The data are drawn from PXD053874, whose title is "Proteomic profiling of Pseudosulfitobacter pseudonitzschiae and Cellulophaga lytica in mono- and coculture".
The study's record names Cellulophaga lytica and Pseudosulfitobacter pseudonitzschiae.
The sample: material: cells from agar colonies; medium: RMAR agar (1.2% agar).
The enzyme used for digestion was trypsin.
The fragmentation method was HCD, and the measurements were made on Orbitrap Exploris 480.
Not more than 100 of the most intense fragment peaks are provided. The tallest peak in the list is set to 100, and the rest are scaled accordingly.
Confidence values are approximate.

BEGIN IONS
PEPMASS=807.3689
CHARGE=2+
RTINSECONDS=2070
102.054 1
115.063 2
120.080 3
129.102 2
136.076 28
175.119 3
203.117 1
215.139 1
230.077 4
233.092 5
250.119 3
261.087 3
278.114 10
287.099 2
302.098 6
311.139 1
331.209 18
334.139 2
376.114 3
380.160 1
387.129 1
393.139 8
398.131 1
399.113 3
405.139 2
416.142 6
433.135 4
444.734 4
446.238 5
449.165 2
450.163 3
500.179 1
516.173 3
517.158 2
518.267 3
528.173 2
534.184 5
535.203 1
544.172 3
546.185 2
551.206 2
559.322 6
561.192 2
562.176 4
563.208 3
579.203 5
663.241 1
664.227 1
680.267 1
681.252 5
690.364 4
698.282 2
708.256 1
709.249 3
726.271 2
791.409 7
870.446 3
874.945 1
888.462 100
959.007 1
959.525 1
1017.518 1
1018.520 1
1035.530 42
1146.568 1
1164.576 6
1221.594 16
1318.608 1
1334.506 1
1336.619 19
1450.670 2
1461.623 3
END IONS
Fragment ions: 102.05 E immonium, 120.08 F immonium, 136.08 Y immonium, 175.12 y1, 230.08 ND internal, 250.12 a2, 261.09 b2-NH3, 278.11 b2, 287.10 NDG internal, 302.10 DGE internal, 331.21 y3, 334.14 GEF internal, 376.11 b3-NH3, 393.14 b3, 416.14 NDGE internal, 433.14 b4-NH3, 444.73 y8^2+, 446.24 y4, 449.17 DGEF internal, 450.16 b4, 518.27 y9^2+, 551.21 a5, 559.32 y5, 561.19 b5-H2O, 562.18 b5-NH3, 579.20 b5, 690.36 y6, 698.28 a6, 708.26 b6-H2O, 709.25 b6-NH3, 726.27 b6, 791.41 y7, 870.45 y8-H2O, 888.46 y8, 1017.52 y9-H2O, 1018.52 y9-H2O M+1, 1035.53 y9, 1146.57 y10-H2O, 1164.58 y10, 1221.59 y11, 1318.61 y12-H2O, 1336.62 y12, 1450.67 y13
Best candidate: YNDGEFPTMLDGVR
Estimated confidence: 0.99
Formula: C70H104N18O24S
Calculated monoisotopic mass: 1612.7192 Da
Matched intensity: 86%
Backbone bonds with an ion: 12 of 13
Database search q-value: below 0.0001
Source protein: Oxidoreductase domain protein (Celly_1665, F0RAT3)
Order not fixed by the main ion series: G12-V13